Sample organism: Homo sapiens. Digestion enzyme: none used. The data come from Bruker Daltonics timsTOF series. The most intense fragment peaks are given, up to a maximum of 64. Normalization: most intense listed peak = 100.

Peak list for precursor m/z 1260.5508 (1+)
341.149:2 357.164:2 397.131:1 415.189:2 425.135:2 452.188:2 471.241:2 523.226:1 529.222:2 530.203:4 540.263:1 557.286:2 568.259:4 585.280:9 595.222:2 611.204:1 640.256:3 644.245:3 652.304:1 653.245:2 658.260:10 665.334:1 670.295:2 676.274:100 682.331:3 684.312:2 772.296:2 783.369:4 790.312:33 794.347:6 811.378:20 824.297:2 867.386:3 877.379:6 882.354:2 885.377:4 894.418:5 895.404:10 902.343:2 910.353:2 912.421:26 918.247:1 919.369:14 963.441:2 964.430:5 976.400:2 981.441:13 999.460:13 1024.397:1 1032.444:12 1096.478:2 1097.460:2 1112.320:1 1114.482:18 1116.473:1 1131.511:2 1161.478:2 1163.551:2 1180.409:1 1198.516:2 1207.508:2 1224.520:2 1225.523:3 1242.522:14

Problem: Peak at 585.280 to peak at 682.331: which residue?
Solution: Between the peaks lies a gap of 97.051, matching proline (P), for which the residue mass is 97.053.

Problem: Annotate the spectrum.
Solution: 676.274 (y6), 790.312 (y7 +N), 919.369 (y8 +E), 1032.444 (y9 +I), 1161.478 (y10 +E), 471.241 (b4), 585.280 (b5 +N), 682.331 (b6 +P), 811.378 (b7 +E), 912.421 (b8 +T), 999.460 (b9 +S), 1114.482 (b10 +D), 658.260 (y6-H2O), 772.296 (y7-H2O), 902.343 (y8-NH3), 568.259 (b5-NH3), 794.347 (b7-NH3), 894.418 (b8-H2O), 895.404 (b8-NH3), 981.441 (b9-H2O), 1096.478 (b10-H2O), 1097.460 (b10-NH3), 557.286 (a5), 1242.522 (precursor-H2O), 341.149 (int. ENP), 530.203 (int. PETSD)

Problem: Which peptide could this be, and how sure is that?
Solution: VEIENPETSDQ
Match probability: 99%

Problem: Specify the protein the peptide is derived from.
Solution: Glycophorin-A (GYPA, P02724), residues 140 to 150.